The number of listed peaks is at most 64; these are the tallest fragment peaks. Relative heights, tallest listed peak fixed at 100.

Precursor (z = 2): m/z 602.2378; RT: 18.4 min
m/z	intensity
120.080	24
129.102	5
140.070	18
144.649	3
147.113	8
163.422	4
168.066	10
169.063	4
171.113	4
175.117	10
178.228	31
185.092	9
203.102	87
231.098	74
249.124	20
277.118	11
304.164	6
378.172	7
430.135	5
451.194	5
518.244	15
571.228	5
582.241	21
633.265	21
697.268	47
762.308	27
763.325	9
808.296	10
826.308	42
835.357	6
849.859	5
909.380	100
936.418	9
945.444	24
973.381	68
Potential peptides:
  TEFEDMM[Oxidation]ER - more likely than not, 80%
  TEFEDM[Oxidation]MER - less likely, 15%
The peaks do not settle the modification site.
From protein: Uncharacterized protein (I4F81_010213, A0ACC3CD10); Position in protein: 251-259; Measured neutral mass: 1202.461 Da
Fragment assignments, taking the likeliest candidate: 120.08: imm. F; 175.12: y1; 203.10: a2; 231.10: b2; 249.12: int. EF-CO; 277.12: int. EF; 304.16: y2; 378.17: b3; 451.19: y3; 518.24: y4-CH4SO; 582.24: y4; 633.27: y5-CH4SO; 697.27: y5; 762.31: y6-CH4SO; 808.30: y6-H2O; 826.31: y6; 909.38: y7-CH4SO; 973.38: y7

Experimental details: The sample analysed here came from Pyropia haitanensis. Freeze-dried thalli lysed in SDT buffer, acetone-precipitated, trypsin-digested, desalted; peptides fractionated and analysed by nano-LC (Easy-nLC 1200, PepMap C18) MS/MS on an Orbitrap Fusion Lumos; label-free quantification. The sample: material: thalli; treatment: desiccation to 5% relative water content. Enzyme: trypsin. Note that the data were acquired on Orbitrap Fusion Lumos with HCD fragmentation.